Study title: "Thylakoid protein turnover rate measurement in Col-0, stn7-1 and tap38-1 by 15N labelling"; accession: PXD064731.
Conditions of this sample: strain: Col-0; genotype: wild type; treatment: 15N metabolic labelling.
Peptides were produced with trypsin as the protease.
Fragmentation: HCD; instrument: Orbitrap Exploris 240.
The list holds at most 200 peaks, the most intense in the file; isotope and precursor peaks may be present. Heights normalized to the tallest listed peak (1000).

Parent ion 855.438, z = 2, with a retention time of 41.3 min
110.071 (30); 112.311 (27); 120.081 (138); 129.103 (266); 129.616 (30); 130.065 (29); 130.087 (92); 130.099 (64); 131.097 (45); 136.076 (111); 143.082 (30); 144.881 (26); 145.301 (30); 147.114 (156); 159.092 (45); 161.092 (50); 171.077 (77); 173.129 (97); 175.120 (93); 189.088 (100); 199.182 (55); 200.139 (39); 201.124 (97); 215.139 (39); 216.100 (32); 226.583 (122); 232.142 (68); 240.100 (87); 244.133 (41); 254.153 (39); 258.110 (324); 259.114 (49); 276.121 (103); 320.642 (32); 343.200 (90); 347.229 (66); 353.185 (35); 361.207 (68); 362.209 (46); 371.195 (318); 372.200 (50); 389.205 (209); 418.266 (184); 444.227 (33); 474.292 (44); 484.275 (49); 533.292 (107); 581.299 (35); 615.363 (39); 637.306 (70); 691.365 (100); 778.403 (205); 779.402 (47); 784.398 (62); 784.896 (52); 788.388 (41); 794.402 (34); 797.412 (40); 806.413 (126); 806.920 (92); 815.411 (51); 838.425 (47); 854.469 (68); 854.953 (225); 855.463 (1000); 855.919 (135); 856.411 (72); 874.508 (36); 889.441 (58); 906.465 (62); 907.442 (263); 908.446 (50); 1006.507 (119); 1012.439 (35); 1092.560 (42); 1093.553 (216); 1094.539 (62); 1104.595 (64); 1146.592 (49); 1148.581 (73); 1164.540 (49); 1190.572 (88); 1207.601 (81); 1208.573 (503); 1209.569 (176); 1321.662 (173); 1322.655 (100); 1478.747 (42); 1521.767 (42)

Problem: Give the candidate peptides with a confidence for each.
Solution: TSSLIDSVESGTN(deam)ATVK
Estimated confidence: 0.99

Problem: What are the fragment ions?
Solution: 129.103: y1-H2O | 130.087: y1-NH3 | 147.114: y1 | 161.092: a2 | 171.077: b2-H2O | 173.129: SL-CO internal | 189.088: b2 | 201.124: SL internal | 258.110: b3-H2O | 259.114: b3-H2O+i | 276.121: b3 | 347.229: y3 | 371.195: b4-H2O | 372.200: b4-H2O+i | 389.205: b4 | 418.266: y4 | 484.275: b5-H2O | 533.292: y5 | 691.365: y7 | 778.403: y8 | 779.402: y8+i | 889.441: y9-H2O | 907.442: y9 | 908.446: y9+i | 1006.507: y10 | 1093.553: y11 | 1190.572: y12-H2O | 1208.573: y12 | 1209.569: y12+i | 1321.662: y13 | 1322.655: y13+i | 1521.767: y15

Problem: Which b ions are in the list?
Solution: b2, b3 and b4.

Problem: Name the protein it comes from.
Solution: (thale cress) hypothetical protein (AT9943_LOCUS14067, A0A7G2ESL0), residues 117 to 133 (other genes whose proteins hold it: 5).

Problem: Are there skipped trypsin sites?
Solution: No missed sites.